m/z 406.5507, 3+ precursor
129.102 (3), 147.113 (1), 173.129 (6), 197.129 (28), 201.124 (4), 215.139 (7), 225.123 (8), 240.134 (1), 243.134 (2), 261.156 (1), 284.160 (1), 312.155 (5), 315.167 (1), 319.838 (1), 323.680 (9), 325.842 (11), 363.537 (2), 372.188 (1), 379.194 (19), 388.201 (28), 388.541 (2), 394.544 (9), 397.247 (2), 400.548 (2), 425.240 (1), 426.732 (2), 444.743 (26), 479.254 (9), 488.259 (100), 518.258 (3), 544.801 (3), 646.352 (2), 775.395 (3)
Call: ELSLEKEQNK (99%)
Formula: C51H88N14O20; Error: +0.3 ppm; Observed mass: 1216.630 Da; Stretches of unproven order: E7-Q8
Marked peaks: [(488.259, "y8²⁺"), (388.201, "y6²⁺"), (444.743, "y7²⁺"), (379.194, "y6-H2O²⁺"), (325.842, "y8³⁺"), (323.680, "y5²⁺"), (225.123, "b2-H2O"), (215.139, "a2"), (173.129, "int LS-CO"), (312.155, "b3-H2O"), (201.124, "int LS"), (518.258, "y4"), (775.395, "y6"), (544.801, "y9²⁺"), (129.102, "y1-H2O"), (243.134, "b2"), (646.352, "y5"), (400.548, "precursor-H2O³⁺"), (363.537, "y9³⁺"), (425.240, "b4-H2O"), (261.156, "y2"), (315.167, "y5-NH3²⁺"), (147.113, "y1"), (372.188, "y3-NH3")]

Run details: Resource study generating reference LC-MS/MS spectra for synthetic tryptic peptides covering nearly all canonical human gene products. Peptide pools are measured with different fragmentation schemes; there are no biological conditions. Conditions of this sample: run type: standard. Fragmented by HCD. Origin: chemical peptide synthesis.